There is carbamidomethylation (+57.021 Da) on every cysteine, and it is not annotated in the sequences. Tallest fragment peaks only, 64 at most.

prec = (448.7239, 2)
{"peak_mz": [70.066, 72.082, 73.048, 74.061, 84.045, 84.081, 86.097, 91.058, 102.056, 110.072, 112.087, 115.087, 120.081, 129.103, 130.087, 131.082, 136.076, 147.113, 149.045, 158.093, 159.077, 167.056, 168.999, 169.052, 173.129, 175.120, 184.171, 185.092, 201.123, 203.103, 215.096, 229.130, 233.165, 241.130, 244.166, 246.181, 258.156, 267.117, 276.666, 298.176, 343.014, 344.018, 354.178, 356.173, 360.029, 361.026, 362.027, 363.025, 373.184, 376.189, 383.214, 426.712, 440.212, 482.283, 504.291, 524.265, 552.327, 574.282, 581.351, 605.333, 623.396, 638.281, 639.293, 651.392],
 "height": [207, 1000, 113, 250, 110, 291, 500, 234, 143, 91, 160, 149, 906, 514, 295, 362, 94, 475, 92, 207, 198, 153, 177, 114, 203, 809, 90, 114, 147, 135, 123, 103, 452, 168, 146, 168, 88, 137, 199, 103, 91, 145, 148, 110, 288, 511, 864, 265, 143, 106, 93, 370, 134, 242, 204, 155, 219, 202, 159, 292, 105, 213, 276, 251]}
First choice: TRDMFAR
Confidence: 95%
Mods: none; Molecular formula: C37H61N13O11S; Error: -0.2 ppm; Cleavages seen: 3 of 6; Precursor neutral mass: 895.433 Da; Order not fixed by the main ion series: T1-R2, M4-A6
Fragment matches:
m/z 74.06: a1
m/z 112.09: immonium R-NH3
m/z 120.08: immonium F
m/z 158.09: y1-NH3
m/z 175.12: y1
m/z 229.13: y2-NH3
m/z 241.13: b2-NH3
m/z 258.16: b2
m/z 373.18: b3
m/z 440.21: prec-NH3++
m/z 524.27: y4
m/z 639.29: y5

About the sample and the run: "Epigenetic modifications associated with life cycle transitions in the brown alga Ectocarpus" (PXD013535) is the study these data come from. Species of origin: Ectocarpus siliculosus. Histones acid-extracted from isolated nuclei, TCA-precipitated, separated on 14% SDS-PAGE; bands excised and digested with trypsin/LysC (or chymotrypsin, ArgC, elastase); nanoLC-MS/MS on Q Exactive HF-X or TripleTOF 6600, Mascot search. Sample conditions: strain: Ec32; material: histones from isolated nuclei; extract: acid-extracted histones, SDS-PAGE gel band, protease digest. The protease here was trypsin. Instrument: Q Exactive HF-X, HCD.